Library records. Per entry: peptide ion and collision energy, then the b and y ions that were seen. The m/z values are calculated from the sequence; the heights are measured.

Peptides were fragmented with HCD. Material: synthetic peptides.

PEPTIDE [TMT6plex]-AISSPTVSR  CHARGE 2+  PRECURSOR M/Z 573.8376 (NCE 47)
175.119/100 "y1"
262.151/10 "y2"
280.164/11 "y5(2+)"
301.207/41 "b1"
361.219/3 "y3"
367.196/7 "y7(2+)"
414.291/23 "b2"
462.267/2 "y4"
501.323/26 "b3"
559.320/10 "y5"
588.355/50 "b4"
646.352/5 "y6"
733.384/11 "y7"
786.456/13 "b6"
846.468/7 "y8"

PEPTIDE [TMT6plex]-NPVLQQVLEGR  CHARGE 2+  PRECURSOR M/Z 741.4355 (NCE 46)
175.119/35 "y1"
232.140/61 "y2"
344.213/100 "b1"
351.201/1 "y6(2+)"
361.183/8 "y3"
441.266/31 "b2"
474.267/11 "y4"
521.306/2 "y9(2+)"
540.334/59 "b3"
573.336/9 "y5"
653.418/40 "b4"
701.394/8 "y6"
781.477/23 "b5"
829.453/9 "y7"
909.536/9 "b6"
942.537/15 "y8"
1008.604/2 "b7"
1041.605/5 "y9"
1138.658/20 "y10"

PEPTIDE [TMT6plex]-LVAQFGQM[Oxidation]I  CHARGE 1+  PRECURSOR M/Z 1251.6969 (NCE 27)
279.137/6 "y2"
343.254/24 "b1"
442.323/54 "b2"
464.217/3 "y4"
513.360/48 "b3"
611.286/11 "y5"
641.418/100 "b4"
739.344/10 "y6"
788.487/87 "b5"
810.381/11 "y7"
845.508/34 "b6"
909.450/8 "y8"
973.567/71 "b7"
1120.602/39 "b8"

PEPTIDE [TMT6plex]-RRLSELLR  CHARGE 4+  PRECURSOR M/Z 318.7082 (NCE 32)
175.119/73 "y1"
181.462/8 "b2(3+)"
193.639/2 "b1(2+)"
201.147/1 "y3(2+)"
219.157/3 "b3(3+)"
248.168/8 "b4(3+)"
271.690/3 "b2(2+)"
288.203/100 "y2"
291.182/24 "b5(3+)"
328.232/2 "b3(2+)"
328.877/3 "b6(3+)"
371.748/10 "b4(2+)"
401.287/39 "y3"
436.269/28 "b5(2+)"
443.777/4 "y7(2+)"
492.811/5 "b6(2+)"
530.330/14 "y4"
617.362/17 "y5"
730.446/7 "y6"

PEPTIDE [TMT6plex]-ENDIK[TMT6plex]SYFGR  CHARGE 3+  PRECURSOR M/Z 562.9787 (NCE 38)
175.119/26 "y1"
232.140/5 "y2"
359.213/12 "b1"
379.209/5 "y3"
473.256/6 "b2"
493.785/9 "y6(2+)"
529.816/27 "b5(2+)"
550.327/100 "y7(2+)"
573.332/31 "b6(2+)"
588.283/73 "b3"
607.840/6 "y8(2+)"
629.304/11 "y5"
654.864/27 "b7(2+)"
701.367/4 "b4"
728.398/13 "b8(2+)"

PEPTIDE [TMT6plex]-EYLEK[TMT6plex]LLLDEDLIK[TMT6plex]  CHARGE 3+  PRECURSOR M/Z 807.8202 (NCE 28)
359.213/16 "b1"
376.276/57 "y1"
489.360/31 "y2"
522.276/7 "b2"
561.334/16 "b5(2+)"
602.444/42 "y3"
617.876/46 "b6(2+)"
635.360/4 "b3"
674.418/89 "b7(2+)"
717.471/16 "y4"
730.960/71 "b8(2+)"
764.403/10 "b4"
788.474/100 "b9(2+)"
829.529/13 "y10(2+)"
846.513/28 "y5"
852.995/15 "b10(2+)"
894.050/3 "y11(2+)"
910.508/45 "b11(2+)"
950.592/4 "y12(2+)"
961.540/12 "y6"
967.050/20 "b12(2+)"
1023.592/17 "b13(2+)"
1032.124/6 "y13(2+)"
1074.624/8 "y7"
1187.708/2 "y8"

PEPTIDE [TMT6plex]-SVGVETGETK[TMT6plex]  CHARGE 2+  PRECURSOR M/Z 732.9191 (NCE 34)
317.202/100 "b1"
376.276/51 "y1"
416.271/74 "b2"
473.292/48 "b3"
477.323/68 "y2"
572.361/51 "b4"
574.822/1 "y9(2+)"
606.366/9 "y3"
663.387/36 "y4"
701.403/56 "b5"
764.435/50 "y5"
802.451/16 "b6"
859.472/6 "b7"
893.478/36 "y6"
988.515/22 "b8"
992.546/10 "y7"
1049.568/45 "y8"
1089.562/7 "b9"
1148.636/20 "y9"

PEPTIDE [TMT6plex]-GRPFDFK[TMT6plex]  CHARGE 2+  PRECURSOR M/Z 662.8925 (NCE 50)
287.192/100 "b1"
376.276/58 "y1"
401.724/3 "b5(2+)"
443.293/73 "b2"
523.344/85 "y2"
540.346/6 "b3"
638.371/15 "y3"
687.414/27 "b4"
802.441/85 "b5"
882.492/18 "y5"
949.509/6 "b6"

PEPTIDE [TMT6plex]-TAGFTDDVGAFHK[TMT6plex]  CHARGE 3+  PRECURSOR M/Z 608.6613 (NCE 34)
257.171/80 "y2(2+)"
330.705/41 "y3(2+)"
331.218/15 "b1"
366.224/19 "y4(2+)"
376.276/67 "y1"
394.734/48 "y5(2+)"
402.255/9 "b2"
444.269/44 "y6(2+)"
459.276/12 "b3"
501.782/11 "y7(2+)"
513.335/91 "y2"
559.296/3 "y8(2+)"
606.345/34 "b4"
609.819/3 "y9(2+)"
660.403/43 "y3"
707.393/13 "b5"
711.864/5 "y11(2+)"
724.854/6 "b12(2+)"
731.440/11 "y4"
747.383/4 "y12(2+)"
788.462/48 "y5"
822.419/23 "b6"
887.530/3 "y6"
937.446/100 "b7"
1036.515/11 "b8"
1093.536/22 "b9"
1164.573/26 "b10"
1311.642/11 "b11"

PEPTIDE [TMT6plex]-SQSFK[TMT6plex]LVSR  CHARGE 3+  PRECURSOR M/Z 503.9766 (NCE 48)
175.119/100 "y1"
262.151/18 "y2"
317.202/23 "b1"
361.219/10 "y3"
416.284/3 "y5(2+)"
445.261/25 "b2"
474.303/13 "y4"
489.819/4 "y6(2+)"
518.813/53 "b5(2+)"
532.293/37 "b3"
575.355/11 "b6(2+)"
597.364/3 "y8(2+)"
668.405/7 "b8(2+)"
679.361/17 "b4"

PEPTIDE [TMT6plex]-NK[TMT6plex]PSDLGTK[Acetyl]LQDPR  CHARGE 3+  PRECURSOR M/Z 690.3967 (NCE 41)
175.119/26 "y1"
272.172/100 "y2"
344.213/5 "b1"
351.239/3 "b2(2+)"
500.795/20 "b5(2+)"
557.337/2 "b6(2+)"
585.848/3 "b7(2+)"
636.372/3 "b8(2+)"
701.471/3 "b2"
721.424/3 "b9(2+)"
956.516/1 "y8"
1000.583/4 "b5"
1271.736/1 "b8"

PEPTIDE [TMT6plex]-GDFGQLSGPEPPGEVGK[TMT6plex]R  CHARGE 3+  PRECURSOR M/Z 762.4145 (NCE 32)
175.119/7 "y1"
287.192/1 "b1"
344.737/7 "y4(2+)"
402.219/12 "b2"
486.295/6 "y7(2+)"
534.822/100 "y8(2+)"
549.287/5 "b3"
589.398/1 "y3"
606.308/5 "b4"
647.869/7 "y10(2+)"
676.380/12 "y11(2+)"
688.467/2 "y4"
719.896/9 "y12(2+)"
734.367/23 "b5"
776.438/3 "y13(2+)"
847.451/14 "b6"
868.978/3 "y15(2+)"
874.531/3 "y6"
934.483/14 "b7"
942.512/9 "y16(2+)"
991.505/17 "b8"
1000.026/2 "y17(2+)"
1056.062/6 "b17(2+)"
1068.636/25 "y8"
1088.557/2 "b9"
1217.600/34 "b10"
1294.732/3 "y10"
1351.753/4 "y11"
1438.785/4 "y12"
1597.770/2 "b14"

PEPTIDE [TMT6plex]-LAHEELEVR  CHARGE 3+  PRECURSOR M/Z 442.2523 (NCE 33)
175.119/22 "y1"
274.187/22 "y2"
276.179/45 "b3(2+)"
340.700/31 "b4(2+)"
343.254/23 "b1"
403.230/21 "y3"
405.221/29 "b5(2+)"
414.291/100 "b2"
456.233/6 "y7(2+)"
461.763/5 "b6(2+)"
491.751/2 "y8(2+)"
516.314/36 "y4"
526.285/4 "b7(2+)"
551.350/26 "b3"
645.357/35 "y5"
680.393/2 "b4"
774.399/34 "y6"
809.435/2 "b5"

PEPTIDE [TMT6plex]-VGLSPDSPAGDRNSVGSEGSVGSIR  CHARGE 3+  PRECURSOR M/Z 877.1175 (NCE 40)
175.119/100 "y1"
288.203/12 "y2"
329.239/56 "b1"
375.235/7 "y3"
386.260/79 "b2"
432.257/20 "y4"
499.344/73 "b3"
531.325/10 "y5"
586.376/86 "b4"
618.357/8 "y6"
675.378/55 "y7"
702.863/45 "y14(2+)"
760.377/2 "y15(2+)"
791.905/3 "b14(2+)"
798.456/82 "b6"
804.421/13 "y8"
824.406/2 "y17(2+)"
841.439/3 "b15(2+)"
869.950/4 "b16(2+)"
872.932/10 "y18(2+)"
885.488/31 "b7"
891.453/16 "y9"
913.466/6 "b17(2+)"
916.448/77 "y19(2+)"
948.474/67 "y10"
973.962/2 "y20(2+)"
977.987/4 "b18(2+)"
1006.498/6 "b19(2+)"
1022.488/8 "y21(2+)"
1047.543/25 "y11"
1050.014/6 "b20(2+)"
1053.578/6 "b9"
1066.004/5 "y22(2+)"
1128.059/3 "b22(2+)"
1134.575/31 "y12"
1151.057/11 "y24(2+)"
1225.626/7 "b11"
1228.117/5 "b24(2+)"
1248.618/29 "y13"